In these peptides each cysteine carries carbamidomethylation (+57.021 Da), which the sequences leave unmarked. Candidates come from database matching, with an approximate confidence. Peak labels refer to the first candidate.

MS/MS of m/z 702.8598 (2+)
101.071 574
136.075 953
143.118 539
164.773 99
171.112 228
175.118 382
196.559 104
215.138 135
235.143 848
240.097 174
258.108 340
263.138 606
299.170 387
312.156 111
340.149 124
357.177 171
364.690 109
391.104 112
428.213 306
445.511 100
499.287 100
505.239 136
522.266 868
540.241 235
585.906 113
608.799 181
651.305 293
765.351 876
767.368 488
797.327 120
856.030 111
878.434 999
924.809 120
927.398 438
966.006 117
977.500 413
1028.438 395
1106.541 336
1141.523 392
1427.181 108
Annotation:
- 101.071: Imm-Q
- 136.075: Imm-Y
- 143.118: a2
- 171.112: b2
- 175.118: y1
- 240.097: internal QE-H2O
- 258.108: internal QE
- 299.170: b3
- 357.177: internal QEV
- 428.213: b4
- 505.239: y4-NH3
- 522.266: y4
- 608.799: y10-H2O++
- 651.305: y5
- 765.351: y6
- 878.434: y7
- 977.500: y8
- 1106.541: y9
What it could be:
#1 GIQEVLNEPSYR (0.99)
PTMs: none
Molecular formula: C61H97N17O21
Precursor error: +0.4 ppm
Share of listed intensity explained: 62%
Backbone bonds with an ion: 8 of 11
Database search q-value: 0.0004
From protein: UDP-glucuronosyltransferase (LOC115579830, A0A671VL54)
Location: 436-447
Order not fixed by the main ion series: G1-I2, P9-Y11

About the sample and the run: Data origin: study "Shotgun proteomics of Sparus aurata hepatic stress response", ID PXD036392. Organism: Sparus aurata. Conditions of this sample: material: liver; trial: net handling; time: 45 days. Protein cleavage by trypsin. Instrument used: Q Exactive.